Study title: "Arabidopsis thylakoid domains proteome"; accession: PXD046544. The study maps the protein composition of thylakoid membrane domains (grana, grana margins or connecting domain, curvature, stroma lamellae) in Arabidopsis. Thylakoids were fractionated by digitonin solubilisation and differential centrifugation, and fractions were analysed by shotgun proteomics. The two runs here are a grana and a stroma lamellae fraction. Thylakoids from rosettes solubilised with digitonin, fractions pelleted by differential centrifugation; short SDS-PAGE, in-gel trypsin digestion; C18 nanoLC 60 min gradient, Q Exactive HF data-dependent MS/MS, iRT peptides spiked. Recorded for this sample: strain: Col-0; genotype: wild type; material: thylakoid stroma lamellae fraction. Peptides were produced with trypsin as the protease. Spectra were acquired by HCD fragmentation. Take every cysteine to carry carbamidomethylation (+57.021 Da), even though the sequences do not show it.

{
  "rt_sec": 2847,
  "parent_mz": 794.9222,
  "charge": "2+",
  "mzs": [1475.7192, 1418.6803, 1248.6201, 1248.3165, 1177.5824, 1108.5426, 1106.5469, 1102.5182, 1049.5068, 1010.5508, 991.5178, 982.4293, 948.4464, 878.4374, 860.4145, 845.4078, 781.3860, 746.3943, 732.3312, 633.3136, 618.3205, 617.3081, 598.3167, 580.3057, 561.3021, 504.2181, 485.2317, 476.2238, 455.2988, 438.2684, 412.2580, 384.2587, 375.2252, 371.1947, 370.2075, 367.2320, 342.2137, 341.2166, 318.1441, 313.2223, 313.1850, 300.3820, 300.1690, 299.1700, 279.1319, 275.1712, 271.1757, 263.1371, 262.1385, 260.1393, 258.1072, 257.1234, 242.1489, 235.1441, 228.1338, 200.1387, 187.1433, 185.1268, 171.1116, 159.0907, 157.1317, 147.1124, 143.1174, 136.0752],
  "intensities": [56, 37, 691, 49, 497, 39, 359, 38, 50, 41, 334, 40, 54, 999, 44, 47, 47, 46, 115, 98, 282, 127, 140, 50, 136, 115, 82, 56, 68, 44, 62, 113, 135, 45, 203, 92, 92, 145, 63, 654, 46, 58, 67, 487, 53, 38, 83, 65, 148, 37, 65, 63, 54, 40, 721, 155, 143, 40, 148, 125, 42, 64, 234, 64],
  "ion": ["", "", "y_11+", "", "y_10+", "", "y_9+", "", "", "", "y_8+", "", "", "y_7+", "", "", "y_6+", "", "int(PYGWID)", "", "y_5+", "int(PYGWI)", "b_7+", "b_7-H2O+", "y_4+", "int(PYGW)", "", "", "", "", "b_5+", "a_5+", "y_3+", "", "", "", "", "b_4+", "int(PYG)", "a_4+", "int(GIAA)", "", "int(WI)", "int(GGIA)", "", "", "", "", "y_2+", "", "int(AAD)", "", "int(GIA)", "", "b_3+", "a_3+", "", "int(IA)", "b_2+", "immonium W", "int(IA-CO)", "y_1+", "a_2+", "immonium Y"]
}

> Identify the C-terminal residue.
K = lysine.

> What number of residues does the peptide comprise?
Peptide length = 15 residues.

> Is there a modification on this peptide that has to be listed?
No modifications to list.

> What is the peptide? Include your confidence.
IGGIAADLPYGWIDK
P(correct): 99%
Close rivals: -

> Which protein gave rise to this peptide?
NAD(P)H-quinone oxidoreductase subunit H, chloroplastic (ndhH, P56753), residues 160 to 174.